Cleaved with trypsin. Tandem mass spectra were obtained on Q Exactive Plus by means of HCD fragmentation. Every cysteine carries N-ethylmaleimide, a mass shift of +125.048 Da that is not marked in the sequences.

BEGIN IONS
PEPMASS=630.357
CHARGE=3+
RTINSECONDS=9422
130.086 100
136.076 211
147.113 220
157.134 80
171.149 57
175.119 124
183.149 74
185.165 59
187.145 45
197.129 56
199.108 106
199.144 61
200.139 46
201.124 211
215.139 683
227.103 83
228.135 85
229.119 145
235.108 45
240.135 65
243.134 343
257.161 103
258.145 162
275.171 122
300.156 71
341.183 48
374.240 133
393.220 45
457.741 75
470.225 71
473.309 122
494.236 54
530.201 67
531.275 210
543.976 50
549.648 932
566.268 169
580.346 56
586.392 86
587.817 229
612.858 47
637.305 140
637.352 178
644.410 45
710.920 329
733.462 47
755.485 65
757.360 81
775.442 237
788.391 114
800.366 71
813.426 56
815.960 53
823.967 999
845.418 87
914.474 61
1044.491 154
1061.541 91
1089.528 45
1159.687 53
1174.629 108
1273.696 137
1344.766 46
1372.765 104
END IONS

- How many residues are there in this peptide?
  16 residues long.

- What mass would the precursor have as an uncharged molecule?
  1888.049 Da [(m/z − 1.00728) × 3].

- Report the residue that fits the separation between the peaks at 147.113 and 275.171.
  Here the gap is 128.058, a match for glutamine (Q) with its residue mass of 128.059.

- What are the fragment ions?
  y1-17 130.09
imm. Y 136.08
y1 147.11
internal-VV-28 171.15
internal-EP-28 199.11
internal-VV 199.14
internal-VQ-28 200.14
a2 215.14
internal-EP 227.10
internal-VQ 228.14
b2 243.13
y2-18 257.16
y2-17 258.15
y2 275.17
y3 374.24
y4 473.31
y14^3 549.65
y5 586.39
y12^2 710.92
y6 733.46
y13^2 775.44
b6 788.39
y14^2 823.97

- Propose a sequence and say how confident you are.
  LEPEYRPGITFIVVQK, 99%